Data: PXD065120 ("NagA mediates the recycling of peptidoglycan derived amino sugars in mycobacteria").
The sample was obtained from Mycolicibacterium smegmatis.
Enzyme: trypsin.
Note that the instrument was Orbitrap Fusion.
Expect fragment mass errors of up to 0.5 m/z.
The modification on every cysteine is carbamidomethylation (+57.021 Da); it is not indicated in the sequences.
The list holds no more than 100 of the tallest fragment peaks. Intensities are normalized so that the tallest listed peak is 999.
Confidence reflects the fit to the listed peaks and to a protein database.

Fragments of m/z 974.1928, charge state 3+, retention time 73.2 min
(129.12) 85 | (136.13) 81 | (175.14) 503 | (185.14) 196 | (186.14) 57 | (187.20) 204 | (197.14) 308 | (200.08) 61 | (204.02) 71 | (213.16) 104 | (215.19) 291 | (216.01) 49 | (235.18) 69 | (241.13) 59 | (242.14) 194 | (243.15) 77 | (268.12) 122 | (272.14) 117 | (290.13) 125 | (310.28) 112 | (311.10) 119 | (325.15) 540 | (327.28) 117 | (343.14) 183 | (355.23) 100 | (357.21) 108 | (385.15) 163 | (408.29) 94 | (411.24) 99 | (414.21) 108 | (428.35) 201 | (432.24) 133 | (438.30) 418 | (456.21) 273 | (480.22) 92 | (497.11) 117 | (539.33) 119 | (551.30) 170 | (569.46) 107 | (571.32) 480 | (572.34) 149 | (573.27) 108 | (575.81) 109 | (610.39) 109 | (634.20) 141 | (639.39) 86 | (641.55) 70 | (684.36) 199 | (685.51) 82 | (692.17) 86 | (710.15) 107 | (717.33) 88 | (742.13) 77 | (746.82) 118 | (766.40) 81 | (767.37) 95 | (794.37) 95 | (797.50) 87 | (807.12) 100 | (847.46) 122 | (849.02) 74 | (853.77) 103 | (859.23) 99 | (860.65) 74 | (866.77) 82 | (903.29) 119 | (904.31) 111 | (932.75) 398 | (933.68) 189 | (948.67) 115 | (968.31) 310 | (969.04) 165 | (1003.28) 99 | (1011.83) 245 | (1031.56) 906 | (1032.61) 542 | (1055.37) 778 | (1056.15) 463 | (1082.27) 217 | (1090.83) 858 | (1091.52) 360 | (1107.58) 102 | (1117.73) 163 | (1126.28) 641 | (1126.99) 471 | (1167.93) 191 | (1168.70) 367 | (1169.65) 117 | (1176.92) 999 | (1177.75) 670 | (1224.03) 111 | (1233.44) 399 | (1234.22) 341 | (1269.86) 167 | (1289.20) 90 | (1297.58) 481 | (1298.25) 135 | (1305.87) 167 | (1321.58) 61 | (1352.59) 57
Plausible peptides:
#1 LTIGALTAASSAGTTLGEHHPHLLPLADR - high, 99%
Chemical formula: C128H210N38O40
Monoisotopic mass: 2919.5567 Da
Precursor error: -0.0 ppm
Share of listed intensity explained: 51%
Taxon: Mycolicibacterium smegmatis
Measured neutral mass: 2919.557 Da
Annotated peaks:
175.14  y1
290.13  y2
571.32  y5
684.36  y6
797.50  y7
1031.56  y9
1168.70  y10
1305.87  y11
853.77  y15^2
932.75  y17^2
1011.83  y19^2
1055.37  y20^2
1090.83  y21^2
1126.28  y22^2
1176.92  y23^2
1233.44  y24^2
1297.58  y26^2
215.19  b2
272.14  y2-H2O
343.14  y3-H2O
197.14  b2-H2O
438.30  b5-H2O
187.20  a2
456.21  b5 or y4-H2O
569.46  b6 or y15^3
572.34  y5 M+1
685.51  y6 M+1
1032.61  y9 M+1
1169.65  y10 M+1